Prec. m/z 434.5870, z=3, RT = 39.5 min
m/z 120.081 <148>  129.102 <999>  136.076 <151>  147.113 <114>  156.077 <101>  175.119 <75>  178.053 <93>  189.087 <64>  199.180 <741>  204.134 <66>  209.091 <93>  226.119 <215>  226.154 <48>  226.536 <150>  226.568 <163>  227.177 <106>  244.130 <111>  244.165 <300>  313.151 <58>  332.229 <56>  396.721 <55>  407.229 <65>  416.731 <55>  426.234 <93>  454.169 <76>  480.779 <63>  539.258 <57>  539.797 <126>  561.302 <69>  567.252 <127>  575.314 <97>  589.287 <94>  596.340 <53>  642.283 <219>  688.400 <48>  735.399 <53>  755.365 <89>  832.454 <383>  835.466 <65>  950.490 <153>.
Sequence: LIDKPTNLYPK
Certainty: near certain, 99%
Modified residues: none
Formula: C61H100N14O17
Calculated monoisotopic mass: 1300.7391 Da
Precursor error: +0.1 ppm
Matched intensity: 55%
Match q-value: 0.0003
Source protein: Uncharacterized protein (CBS1_10145, A0ABX5QU51)
Location: 278-288
Observed mass: 1300.739 Da
Residues whose order the peaks leave open: T6-L8
Ion assignments: 147.11 [y1] | 244.17 [y2] | 407.23 [y3] | 735.40 [y6] | 832.45 [y7] | 416.73 [y7^2] | 480.78 [y8^2] | 227.18 [b2] | 129.10 [y1-H2O] | 226.15 [y2-H2O] | 199.18 [a2] | 313.15 [int. PTN] | 426.23 [int. PTNL] | 136.08 [imm. Y]

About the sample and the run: organism=Fervidobacterium changbaicum. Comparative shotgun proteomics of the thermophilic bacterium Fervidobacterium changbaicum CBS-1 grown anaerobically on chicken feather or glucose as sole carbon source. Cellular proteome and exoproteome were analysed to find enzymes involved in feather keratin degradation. The sample: strain: CBS-1; genome: CP026721. Protease for the digest: trypsin. Spectrometer: Orbitrap Exploris 480.